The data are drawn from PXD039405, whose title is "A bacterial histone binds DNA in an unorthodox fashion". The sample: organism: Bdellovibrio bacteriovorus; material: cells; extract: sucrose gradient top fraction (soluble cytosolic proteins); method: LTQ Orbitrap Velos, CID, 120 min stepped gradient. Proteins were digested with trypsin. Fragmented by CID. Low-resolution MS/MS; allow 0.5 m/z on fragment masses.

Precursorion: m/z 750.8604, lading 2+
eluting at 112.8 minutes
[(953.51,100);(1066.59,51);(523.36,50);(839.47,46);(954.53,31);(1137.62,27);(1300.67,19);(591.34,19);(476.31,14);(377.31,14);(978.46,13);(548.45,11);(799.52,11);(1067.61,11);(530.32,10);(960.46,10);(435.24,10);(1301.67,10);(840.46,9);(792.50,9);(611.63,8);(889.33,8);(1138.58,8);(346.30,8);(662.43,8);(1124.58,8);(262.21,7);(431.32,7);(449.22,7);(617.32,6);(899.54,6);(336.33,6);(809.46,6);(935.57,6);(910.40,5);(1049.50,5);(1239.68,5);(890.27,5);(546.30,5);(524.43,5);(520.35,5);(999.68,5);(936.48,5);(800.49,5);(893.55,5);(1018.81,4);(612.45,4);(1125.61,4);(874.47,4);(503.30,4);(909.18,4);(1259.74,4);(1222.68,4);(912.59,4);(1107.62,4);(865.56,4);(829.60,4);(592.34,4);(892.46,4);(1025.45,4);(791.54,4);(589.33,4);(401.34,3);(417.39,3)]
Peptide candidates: {"VTYALNFTDVDDK": 0.90}
Formula: C67H101N15O24
Calculated mass: 1499.7144 Da
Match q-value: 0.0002
Protein: Cysteine--tRNA ligase (cysS, Q6MKR7)
Position in protein: 61-73
Taxon: Bdellovibrio bacteriovorus
Measured neutral mass: 1499.706 Da
Order not shown by the fragments: V1-T2, D12-K13
Fragment matches: 262.21 y_2 +DK, 377.31 y_3 +D, 476.31 y_4 +V, 591.34 y_5 +D, 839.47 y_7 +FT, 953.51 y_8 +N, 1066.59 y_9 +L, 1137.62 y_10 +A, 1300.67 y_11 +Y, 435.24 b_4, 548.45 b_5 +L, 662.43 b_6 +N, 809.46 b_7 +F, 910.40 b_8 +T, 1025.45 b_9 +D, 1124.58 b_10 +V, 1239.68 b_11 +D, 935.57 y_8-H2O, 1049.50 y_9-NH3, 346.30 b_3-H2O, 417.39 b_4-H2O, 530.32 b_5-H2O, 791.54 b_7-H2O, 792.50 b_7-NH3, 892.46 b_8-H2O, 893.55 b_8-NH3, 1107.62 b_10-NH3, 1222.68 b_11-NH3, 336.33 a_3, 520.35 a_5, 592.34 y_5 13C, 840.46 y_7 13C, 954.53 y_8 13C, 1067.61 y_9 13C, 1125.61 b_10 13C, 1138.58 y_10 13C, 1301.67 y_11 13C